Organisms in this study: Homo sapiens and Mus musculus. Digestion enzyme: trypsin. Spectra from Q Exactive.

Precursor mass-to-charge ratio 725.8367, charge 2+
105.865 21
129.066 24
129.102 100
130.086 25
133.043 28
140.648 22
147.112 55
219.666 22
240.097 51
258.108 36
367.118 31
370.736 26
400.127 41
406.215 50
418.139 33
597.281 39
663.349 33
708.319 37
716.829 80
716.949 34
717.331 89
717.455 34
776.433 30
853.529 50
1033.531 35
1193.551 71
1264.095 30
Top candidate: EQC(cam)EQLEKC(cam)VK
Estimated probability: 0.99
Other candidates: none found
PTMs: carbamidomethylation on C3 and carbamidomethylation on C9
Calculated mass: 1449.6592 Da
Precursor mass error: -0.2 ppm
Matched intensity: 71%
Bonds covered: 6 of 10
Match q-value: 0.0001
Observed mass: 1449.659 Da
Residues the ladder does not order: E1-Q2, E4-Q5, E7-K8, C9-V10
Fragment assignments: [(129.10, "y1-H2O"), (130.09, "y1-NH3"), (133.04, "C(cam) immonium"), (147.11, "y1"), (240.10, "b2-H2O"), (258.11, "b2"), (400.13, "b3-H2O"), (406.22, "y3"), (418.14, "b3"), (597.28, "y9(2+)"), (663.35, "y5"), (716.83, "parent-H2O(2+)"), (717.33, "parent-NH3(2+)"), (776.43, "y6"), (1033.53, "y8"), (1193.55, "y9")]